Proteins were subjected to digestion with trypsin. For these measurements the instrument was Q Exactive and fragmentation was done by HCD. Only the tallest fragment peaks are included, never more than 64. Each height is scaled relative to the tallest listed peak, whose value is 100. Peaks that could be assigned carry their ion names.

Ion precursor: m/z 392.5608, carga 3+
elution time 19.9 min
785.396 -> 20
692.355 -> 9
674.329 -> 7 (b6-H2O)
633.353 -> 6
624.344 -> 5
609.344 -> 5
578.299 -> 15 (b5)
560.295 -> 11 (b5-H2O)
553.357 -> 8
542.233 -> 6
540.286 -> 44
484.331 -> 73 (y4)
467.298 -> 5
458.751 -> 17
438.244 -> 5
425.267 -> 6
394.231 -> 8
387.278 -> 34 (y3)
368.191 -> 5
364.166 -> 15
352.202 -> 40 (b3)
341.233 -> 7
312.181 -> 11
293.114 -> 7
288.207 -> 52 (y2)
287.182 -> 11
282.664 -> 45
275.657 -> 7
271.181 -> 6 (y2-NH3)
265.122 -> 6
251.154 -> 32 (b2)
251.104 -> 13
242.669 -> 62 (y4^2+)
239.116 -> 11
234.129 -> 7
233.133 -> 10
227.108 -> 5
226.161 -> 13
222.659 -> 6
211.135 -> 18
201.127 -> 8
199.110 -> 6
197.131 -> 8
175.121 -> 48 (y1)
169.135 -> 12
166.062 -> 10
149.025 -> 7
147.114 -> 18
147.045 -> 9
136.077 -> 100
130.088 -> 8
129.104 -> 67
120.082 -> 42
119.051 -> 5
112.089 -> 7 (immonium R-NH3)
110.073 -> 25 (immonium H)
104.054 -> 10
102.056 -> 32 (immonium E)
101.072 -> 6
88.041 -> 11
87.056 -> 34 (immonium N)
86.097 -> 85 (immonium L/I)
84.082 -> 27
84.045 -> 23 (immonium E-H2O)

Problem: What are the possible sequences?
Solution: IHTPENPVIR 0.99

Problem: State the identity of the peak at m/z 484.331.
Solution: m/z 484.331 is assigned as y4, that is, the last 4 residues (PVIR), charge 1+.

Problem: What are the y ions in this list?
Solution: y1, y2, y3 and y4.

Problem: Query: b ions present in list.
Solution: b2, b3 and b5.

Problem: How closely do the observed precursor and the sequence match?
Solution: Against the calculated m/z of 392.5559, the error is +12.5 ppm.